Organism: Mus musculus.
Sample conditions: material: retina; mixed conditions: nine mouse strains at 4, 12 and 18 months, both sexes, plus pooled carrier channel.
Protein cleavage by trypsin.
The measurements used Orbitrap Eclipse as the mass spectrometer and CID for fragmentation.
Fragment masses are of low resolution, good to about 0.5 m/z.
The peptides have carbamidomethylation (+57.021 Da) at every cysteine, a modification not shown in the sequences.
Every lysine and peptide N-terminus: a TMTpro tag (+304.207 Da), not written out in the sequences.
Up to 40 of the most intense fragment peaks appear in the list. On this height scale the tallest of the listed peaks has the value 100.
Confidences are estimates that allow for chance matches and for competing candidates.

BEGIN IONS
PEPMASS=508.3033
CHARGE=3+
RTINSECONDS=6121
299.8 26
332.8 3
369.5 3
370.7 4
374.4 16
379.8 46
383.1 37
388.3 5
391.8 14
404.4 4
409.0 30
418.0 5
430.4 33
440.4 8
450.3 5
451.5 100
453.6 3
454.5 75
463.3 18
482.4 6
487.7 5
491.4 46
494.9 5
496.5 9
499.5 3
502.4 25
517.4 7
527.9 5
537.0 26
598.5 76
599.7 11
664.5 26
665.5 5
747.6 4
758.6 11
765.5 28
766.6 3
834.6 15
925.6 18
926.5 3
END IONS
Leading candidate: VLFTCFK, probability 99%
Modified residues: only the fixed ones
Matched intensity: 79%
Order not shown by the fragments: none
Identified fragments: [(451.5, "y1"), (598.5, "y2"), (454.5, "b5-H2O 2+"), (379.8, "y3 2+"), (383.1, "b4 2+"), (430.4, "y4 2+"), (765.5, "b4"), (537.0, "b6 2+"), (664.5, "b3"), (299.8, "y2 2+"), (502.4, "parent-H2O 3+"), (925.6, "b5"), (463.3, "b5 2+"), (374.4, "b4-H2O 2+"), (758.6, "y3"), (599.7, "y2 iso1"), (517.4, "b2"), (494.9, "y5-H2O 2+"), (665.5, "b3 iso1"), (527.9, "b6-H2O 2+"), (747.6, "b4-H2O"), (404.4, "b1"), (766.6, "b4 iso1"), (499.5, "b2-H2O"), (926.5, "b5 iso1")]